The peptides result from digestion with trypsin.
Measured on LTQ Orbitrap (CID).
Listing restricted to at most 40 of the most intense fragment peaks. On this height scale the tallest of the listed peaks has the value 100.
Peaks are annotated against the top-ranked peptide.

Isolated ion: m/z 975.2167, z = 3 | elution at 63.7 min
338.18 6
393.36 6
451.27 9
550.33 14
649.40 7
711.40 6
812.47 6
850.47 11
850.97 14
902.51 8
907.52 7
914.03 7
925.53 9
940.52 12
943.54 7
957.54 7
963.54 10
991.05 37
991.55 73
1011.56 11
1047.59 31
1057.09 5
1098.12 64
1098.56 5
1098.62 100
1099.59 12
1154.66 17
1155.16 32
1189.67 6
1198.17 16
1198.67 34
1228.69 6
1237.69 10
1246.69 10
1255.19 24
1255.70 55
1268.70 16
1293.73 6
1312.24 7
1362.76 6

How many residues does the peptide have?
A total of 26 residues.

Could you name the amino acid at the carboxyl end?
R (arginine).

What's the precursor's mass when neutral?
Computed: 2922.628 Da. Method: (m/z − 1.00728) × 3.

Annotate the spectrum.
1098.62 is y19(2+) iso1, 991.55 is y17(2+) iso1, 1098.12 is y19(2+), 1255.70 is y22(2+) iso1, 991.05 is y17(2+), 1198.67 is y21(2+) iso1, 1155.16 is y20(2+) iso1, 1047.59 is y18(2+), 1255.19 is y22(2+), 1154.66 is y20(2+), 1268.70 is y11, 1198.17 is y21(2+), 850.97 is y14(2+) iso1, 550.33 is y4, 940.52 is y7, 1011.56 is y8, 850.47 is y14(2+), 1246.69 is y22-NH3(2+), 925.53 is b9-H2O, 451.27 is y3, 943.54 is b9, 649.40 is y5, 1228.69 is b23-NH3(2+), 812.47 is y6, 338.18 is y2, 1189.67 is y21-NH3(2+), 1293.73 is b24(2+), 711.40 is b7-H2O

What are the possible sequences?
ISTLNSLTLPALRQFGLSAQYVVLYR
Posterior probability: 99%

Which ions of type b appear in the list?
b9 and b24.